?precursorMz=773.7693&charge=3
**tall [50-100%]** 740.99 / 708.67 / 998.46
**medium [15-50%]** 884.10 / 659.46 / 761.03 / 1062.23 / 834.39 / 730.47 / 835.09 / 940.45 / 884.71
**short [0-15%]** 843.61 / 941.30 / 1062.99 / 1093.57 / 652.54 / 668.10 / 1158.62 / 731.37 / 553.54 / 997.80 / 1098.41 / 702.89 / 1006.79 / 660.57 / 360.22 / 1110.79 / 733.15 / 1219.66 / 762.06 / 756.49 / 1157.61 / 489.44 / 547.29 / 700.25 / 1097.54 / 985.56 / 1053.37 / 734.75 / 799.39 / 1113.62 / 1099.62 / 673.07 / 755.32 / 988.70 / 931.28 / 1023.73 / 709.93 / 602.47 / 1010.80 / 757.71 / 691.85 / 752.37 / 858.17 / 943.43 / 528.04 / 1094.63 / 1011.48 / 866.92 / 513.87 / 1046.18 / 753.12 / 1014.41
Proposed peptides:
- VPKDIVFGEGALSYLAGLEGKR: 0.90
Modified residues: none
Elemental formula: C106H171N27O31
Error: +9.8 ppm
Share of listed intensity explained: 70%
Bond coverage: 16 of 21
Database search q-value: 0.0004
Source protein: Iron-containing alcohol dehydrogenase (FXB42_01820, A0A5D0WWM4)
Position in protein: 8-29
Measured neutral mass: 2318.286 Da
Identified fragments:
740.99,y21(3+)
708.67,y20(3+)
998.46,y19(2+)
884.10,y17(2+)
659.46,y6
761.03,y15(2+)
1062.23,y20(2+)
834.39,y16(2+)
730.47,y7
940.45,y18(2+)
843.61,y8
1093.57,y10
652.54,b6
668.10,y13(2+)
731.37,y7+i
553.54,b5
1006.79,y9
660.57,y6+i
1110.79,y21(2+)
489.44,y4
985.56,b9
1113.62,b11
988.70,y9-H2O
602.47,y5
1094.63,y10+i

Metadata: Organisms in this study: Acetobacterium wieringae and Anaerotignum neopropionicum DSM 3847. Experimental condition: strain: Acetobacterium wieringae strain JM + Anaerotignum neopropionicum DSM 3847; material: cell pellet; treatment: carbon monoxide with 20 mM acetate; medium: basal medium with 1 mM formate, 0.1 g/L yeast extract, 20 mM acetate, CO/N2/CO2 (50:30:20) headspace; time: day 4; extract: SDS lysate, in-gel trypsin digest; fraction: gel slice 2. The digest was prepared with trypsin. MS/MS on LTQ Orbitrap, fragmentation by CID. Fragment masses are of low resolution, good to about 0.5 m/z.